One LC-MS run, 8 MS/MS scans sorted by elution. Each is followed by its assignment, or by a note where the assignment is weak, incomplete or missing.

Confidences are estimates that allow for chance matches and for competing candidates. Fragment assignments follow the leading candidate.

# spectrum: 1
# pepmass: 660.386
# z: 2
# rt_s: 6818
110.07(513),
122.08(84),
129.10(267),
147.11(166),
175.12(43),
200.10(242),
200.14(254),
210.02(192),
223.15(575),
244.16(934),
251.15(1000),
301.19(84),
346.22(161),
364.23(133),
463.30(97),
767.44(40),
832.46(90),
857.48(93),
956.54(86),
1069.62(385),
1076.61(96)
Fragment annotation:
110.07	immonium H
129.10	y(1)-H2O
147.11	y(1)
223.15	a(2)
244.16	y(2)
251.15	b(2)
346.22	b(3)-H2O
364.23	b(3)
463.30	b(4)
857.48	y(9)
956.54	y(10)
1069.62	y(11)
1076.61	b(11)
Candidate: HLLVVSALGADPK
Reliability: 85%
Backbone bonds with an ion: 5 of 12

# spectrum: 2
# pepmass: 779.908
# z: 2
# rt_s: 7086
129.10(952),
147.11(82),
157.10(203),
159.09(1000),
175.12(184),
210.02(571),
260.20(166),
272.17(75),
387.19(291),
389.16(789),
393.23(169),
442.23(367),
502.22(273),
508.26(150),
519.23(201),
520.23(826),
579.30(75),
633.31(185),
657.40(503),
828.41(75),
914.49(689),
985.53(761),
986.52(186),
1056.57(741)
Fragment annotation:
129.10	y(1)-H2O
147.11	y(1)
159.09	immonium W
389.16	b(3)
657.40	y(6)
914.49	y(9)
985.53	y(10)
1056.57	y(11)
Candidate: MAWLAAGEAPGKVEK selected as M+1
Reliability: 90%
Backbone bonds with an ion: 6 of 14; Protein: tRNA (cytidine/uridine-2'-O-)-methyltransferase TrmJ (trmJ, Q88PL1); Residues: 159-173

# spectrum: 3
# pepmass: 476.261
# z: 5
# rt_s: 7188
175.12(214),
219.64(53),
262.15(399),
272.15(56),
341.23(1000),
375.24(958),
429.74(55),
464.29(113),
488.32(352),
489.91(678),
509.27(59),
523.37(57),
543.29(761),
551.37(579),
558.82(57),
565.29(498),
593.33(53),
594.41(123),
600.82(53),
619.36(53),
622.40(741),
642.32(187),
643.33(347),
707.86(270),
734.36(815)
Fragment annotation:
175.12	y(1)
219.64	b(4) 2+
272.15	y(5) 2+
341.23	b(3)
489.91	y(13) 3+
523.37	a(5)
543.29	y(5)
551.37	b(5)
594.41	a(6)
622.40	b(6)
642.32	y(11) 2+
734.36	y(13) 2+
Candidate: RALPLAVSVPSHC(+57.02)ALMKPAAER selected as M+3
Reliability: 90%
Backbone bonds with an ion: 8 of 21; Protein: Malonyl CoA-acyl carrier protein transacylase (fabD, Q88LL7); Residues: 191-212

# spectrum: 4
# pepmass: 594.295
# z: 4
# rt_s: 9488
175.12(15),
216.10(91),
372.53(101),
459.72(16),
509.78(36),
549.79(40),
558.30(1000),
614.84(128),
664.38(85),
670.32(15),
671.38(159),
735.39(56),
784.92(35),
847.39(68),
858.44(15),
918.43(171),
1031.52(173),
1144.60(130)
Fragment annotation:
216.10	b(2)
670.32	y(6)
735.39	y(13) 2+
784.92	y(14) 2+
858.44	y(15) 2+
Candidate: TNAENEFVTIKKDVDGAYMTK
Reliability: 90%
Backbone bonds with an ion: 5 of 20

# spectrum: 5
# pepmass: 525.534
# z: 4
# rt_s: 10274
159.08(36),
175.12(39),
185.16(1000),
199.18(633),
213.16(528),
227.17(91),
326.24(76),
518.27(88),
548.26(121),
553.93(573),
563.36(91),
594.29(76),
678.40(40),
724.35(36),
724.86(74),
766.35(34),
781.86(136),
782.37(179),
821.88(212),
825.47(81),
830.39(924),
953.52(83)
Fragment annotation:
185.16	a(2)
199.18	LI-CO internal
213.16	b(2)
227.17	LI internal
326.24	b(3)
553.93	y(13) 3+
563.36	y(4)
678.40	y(5)
724.35	y(11) 2+
781.86	y(12) 2+
782.37	y(12) 2+ isotope
821.88	y(13)-NH3 2+
825.47	y(6)
830.39	y(13) 2+
953.52	y(7)
Candidate: LVLIPDDNHQQFDLFRK selected as M+1
Reliability: 99%
Backbone bonds with an ion: 9 of 16; Protein: Zinc chelation protein SecC (PP_5491, A0A140FW45); Residues: 193-209

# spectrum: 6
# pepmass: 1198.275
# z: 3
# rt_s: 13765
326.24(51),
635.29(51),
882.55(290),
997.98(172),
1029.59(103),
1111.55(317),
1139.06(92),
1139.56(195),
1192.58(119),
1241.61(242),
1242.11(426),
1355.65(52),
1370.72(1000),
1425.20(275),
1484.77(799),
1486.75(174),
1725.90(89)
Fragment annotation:
635.29	b(5)
882.55	y(8)
997.98	b(17) 2+
1029.59	y(9)
1111.55	b(19) 2+
1192.58	b(9)
1355.65	b(10)
1370.72	y(12)
1484.77	y(13)
Candidate: MIENFWKDKYPAGITAEINPDEFPNIQAVLK selected as M+1
Reliability: 90%
Backbone bonds with an ion: 8 of 30; Protein: Long-chain-fatty-acid--CoA ligase (fadD-I, Q88EB7); Residues: 1-31

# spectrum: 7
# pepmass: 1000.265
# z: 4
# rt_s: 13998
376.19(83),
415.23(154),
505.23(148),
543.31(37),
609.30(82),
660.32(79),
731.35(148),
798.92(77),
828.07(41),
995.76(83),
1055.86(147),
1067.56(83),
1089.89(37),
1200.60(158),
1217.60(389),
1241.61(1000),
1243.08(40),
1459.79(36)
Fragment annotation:
415.23	y(4)
609.30	y(11) 2+
660.32	y(6)
731.35	y(7)
798.92	b(13) 2+
1067.56	b(18) 2+
1200.60	y(22) 2+
1217.60	y(11)
1459.79	b(12)
Candidate: LMLSLLGRPYEWHPVDILKGETETPEFLAMNPNGK selected as M+2
Reliability: 60%

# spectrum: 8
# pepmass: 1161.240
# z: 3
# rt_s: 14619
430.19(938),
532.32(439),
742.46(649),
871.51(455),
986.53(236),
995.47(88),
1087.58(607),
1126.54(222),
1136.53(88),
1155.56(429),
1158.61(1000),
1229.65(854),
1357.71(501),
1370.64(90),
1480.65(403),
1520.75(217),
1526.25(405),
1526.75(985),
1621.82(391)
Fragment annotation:
430.19	b(4)
532.32	y(4)
742.46	y(6)
871.51	y(7)
986.53	y(8)
1087.58	y(9)
1126.54	b(20) 2+
1158.61	y(10)
1229.65	y(11)
1357.71	y(12)
1520.75	y(13)
1526.25	y(27) 2+
1526.75	b(14)
1621.82	y(14)
Candidate: ADKDPEDALQSLKDFSVTYQAATDEPLPLFR selected as M+1
Reliability: 90%
Backbone bonds with an ion: 12 of 30; Protein: DUF934 domain-containing protein (PP_2370, Q88KC0); Residues: 132-162

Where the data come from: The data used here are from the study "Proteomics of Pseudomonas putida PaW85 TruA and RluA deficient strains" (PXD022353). Sample source (organism): Pseudomonas putida KT2440. Sample conditions: strain: PaW85 (KT2440 isogenic); material: whole cells; genotype: wild type; medium: M9 glucose + casamino acids; time: mid-log phase. Proteolysis was carried out with trypsin. Analysis was carried out on LTQ Orbitrap XL.